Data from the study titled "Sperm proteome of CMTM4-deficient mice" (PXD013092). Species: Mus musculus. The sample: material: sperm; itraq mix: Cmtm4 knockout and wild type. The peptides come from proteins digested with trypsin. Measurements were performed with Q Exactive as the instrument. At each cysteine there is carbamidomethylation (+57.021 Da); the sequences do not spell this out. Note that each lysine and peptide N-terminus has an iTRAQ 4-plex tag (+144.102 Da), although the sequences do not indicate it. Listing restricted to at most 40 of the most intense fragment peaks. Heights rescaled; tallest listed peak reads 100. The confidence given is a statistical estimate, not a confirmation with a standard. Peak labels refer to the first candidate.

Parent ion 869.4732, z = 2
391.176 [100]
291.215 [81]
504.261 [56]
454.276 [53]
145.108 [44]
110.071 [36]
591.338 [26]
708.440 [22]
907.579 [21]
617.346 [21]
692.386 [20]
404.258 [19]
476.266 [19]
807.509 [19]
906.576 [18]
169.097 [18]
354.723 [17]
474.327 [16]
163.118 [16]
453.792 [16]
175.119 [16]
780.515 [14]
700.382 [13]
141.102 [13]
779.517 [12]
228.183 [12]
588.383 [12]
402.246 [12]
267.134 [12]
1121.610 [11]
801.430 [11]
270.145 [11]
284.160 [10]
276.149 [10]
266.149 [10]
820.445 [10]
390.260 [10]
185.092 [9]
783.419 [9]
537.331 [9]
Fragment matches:
- 291.215: y1 +K
- 454.276: y2 +Y
- 591.338: y3 +H
- 692.386: y4 +T
- 820.445: y5 +Q
- 1121.610: y8 +TTV
- 276.149: b1 +M
- 391.176: b2 +D
- 504.261: b3 +L
- 617.346: b4 +L
- 700.382: b5-H2O
- 801.430: b6-H2O
- 476.266: a3
- 110.071: immonium H
- 145.108: tag ion
First choice: MDLLTTVQTHYK (99%)
Modified residues: only the fixed ones; Chemical formula: C72[13C]6H128N18[15N]2O22S; Calculated mass: 1736.9375 Da; Error: -3.2 ppm; Bonds covered: 9 of 11; Residues the ladder does not order: T5-V7